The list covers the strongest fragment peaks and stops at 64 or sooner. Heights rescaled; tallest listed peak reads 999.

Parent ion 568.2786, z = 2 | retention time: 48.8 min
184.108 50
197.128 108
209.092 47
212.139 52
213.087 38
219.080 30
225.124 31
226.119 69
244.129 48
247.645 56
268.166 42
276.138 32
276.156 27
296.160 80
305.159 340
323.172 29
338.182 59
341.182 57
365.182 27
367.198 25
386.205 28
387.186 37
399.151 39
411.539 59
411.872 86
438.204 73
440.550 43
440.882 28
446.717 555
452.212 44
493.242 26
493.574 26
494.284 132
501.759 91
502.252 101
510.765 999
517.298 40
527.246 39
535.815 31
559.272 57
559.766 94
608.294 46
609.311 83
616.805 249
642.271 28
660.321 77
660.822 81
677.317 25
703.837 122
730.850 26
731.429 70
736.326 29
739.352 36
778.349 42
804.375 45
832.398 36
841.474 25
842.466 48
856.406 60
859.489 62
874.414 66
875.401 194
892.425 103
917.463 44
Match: DKPADDRYR, confident
Explained intensity: 60%; Bond coverage: 6 of 8; Organism: Chlorobaculum tepidum; Observed mass: 1134.543 Da; Order taken from the database: A4-D5, Y8-R9
Fragment assignments: b2-H2O (226.119); b2 (244.129); y4^2 (305.159); b3-H2O (323.172); y2 (338.182); b3 (341.182); int. PADD (399.151); y7-NH3^2 (438.204); y7^2 (446.717); y3 (494.284); y8-H2O^2 (501.759); y8-NH3^2 (502.252); y8^2 (510.765); b5 (527.246); precursor-H2O^2 (559.272); precursor-NH3^2 (559.766); y4 (609.311); b6 (642.271); y6-NH3 (778.349); y7-H2O (874.414); y7-NH3 (875.401); y7 (892.425)

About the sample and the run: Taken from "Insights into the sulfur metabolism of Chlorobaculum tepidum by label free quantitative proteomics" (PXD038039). The biological source of the sample is Chlorobaculum tepidum TLS. Experimental condition: material: whole cell lysate; time: 20 hours post incubation. Digestion: trypsin. How were the ions fragmented? By HCD.